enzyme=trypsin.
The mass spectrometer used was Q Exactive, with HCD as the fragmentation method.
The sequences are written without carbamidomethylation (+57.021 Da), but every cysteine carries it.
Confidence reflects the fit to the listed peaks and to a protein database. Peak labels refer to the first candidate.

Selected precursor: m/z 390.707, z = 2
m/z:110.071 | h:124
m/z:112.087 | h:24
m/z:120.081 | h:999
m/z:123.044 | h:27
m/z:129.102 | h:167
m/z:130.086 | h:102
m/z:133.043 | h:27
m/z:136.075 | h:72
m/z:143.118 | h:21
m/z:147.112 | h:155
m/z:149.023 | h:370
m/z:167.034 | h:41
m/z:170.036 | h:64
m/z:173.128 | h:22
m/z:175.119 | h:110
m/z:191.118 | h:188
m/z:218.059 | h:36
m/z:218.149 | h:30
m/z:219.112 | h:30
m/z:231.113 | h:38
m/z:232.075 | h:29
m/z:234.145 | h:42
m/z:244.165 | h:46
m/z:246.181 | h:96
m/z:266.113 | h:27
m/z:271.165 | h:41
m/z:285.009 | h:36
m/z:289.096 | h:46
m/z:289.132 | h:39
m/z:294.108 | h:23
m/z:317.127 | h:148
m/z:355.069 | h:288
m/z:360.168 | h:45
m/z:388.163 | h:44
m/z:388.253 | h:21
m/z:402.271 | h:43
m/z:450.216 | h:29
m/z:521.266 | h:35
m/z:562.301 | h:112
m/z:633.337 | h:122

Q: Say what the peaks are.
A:
* 120.081 = immonium F
* 129.102 = y1-H2O
* 130.086 = y1-NH3
* 133.043 = immonium C(cam)
* 147.112 = y1
* 191.118 = a2
* 218.059 = internal-CG
* 219.112 = b2
* 232.075 = internal-AC
* 246.181 = y2
* 289.096 = internal-ACG
* 317.127 = internal-CGV
* 388.163 = internal-ACGV
* 402.271 = y4
* 562.301 = y5
* 633.337 = y6

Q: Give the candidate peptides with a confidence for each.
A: FACGVVK, 99%